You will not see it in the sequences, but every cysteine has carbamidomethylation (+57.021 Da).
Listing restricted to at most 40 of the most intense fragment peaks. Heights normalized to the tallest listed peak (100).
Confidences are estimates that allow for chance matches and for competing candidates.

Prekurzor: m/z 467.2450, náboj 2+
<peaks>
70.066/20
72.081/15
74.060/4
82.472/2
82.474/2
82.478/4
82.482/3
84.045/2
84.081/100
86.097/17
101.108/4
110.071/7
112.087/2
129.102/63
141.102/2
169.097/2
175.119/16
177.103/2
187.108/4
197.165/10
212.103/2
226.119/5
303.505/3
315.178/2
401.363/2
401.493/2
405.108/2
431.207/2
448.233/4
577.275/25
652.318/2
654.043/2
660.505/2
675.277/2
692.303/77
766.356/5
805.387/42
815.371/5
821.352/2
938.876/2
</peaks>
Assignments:
y1	175.119
y3	448.233
y4	577.275
y5	692.303
y6	805.387
y3-NH3	431.207
y5-NH3	675.277
a1	101.108
internal-DEC	405.108
imm E-H2O	84.045
imm K-NH3	84.081
imm L/I	86.097
imm R-NH3	112.087
Suggested sequence: KIDECLR
Assignment confidence: confident
Modified residues: only the fixed ones | Elemental formula: C38H68N12O13S | Cleavages seen: 5 of 6 | Protein match: Putative signal transducing adapter molecule (Stam) (G4VN39) | Measured neutral mass: 932.475 Da | Order not shown by the fragments: C5-L6

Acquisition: This sample is of Schistosoma mansoni origin. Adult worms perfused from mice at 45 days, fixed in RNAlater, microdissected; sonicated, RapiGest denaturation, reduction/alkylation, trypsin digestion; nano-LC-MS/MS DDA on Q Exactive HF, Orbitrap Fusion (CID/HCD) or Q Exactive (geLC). Conditions of this sample: material: esophageal fragment; time: adult, 45 days after mouse infection. Digestion of the proteins employed trypsin.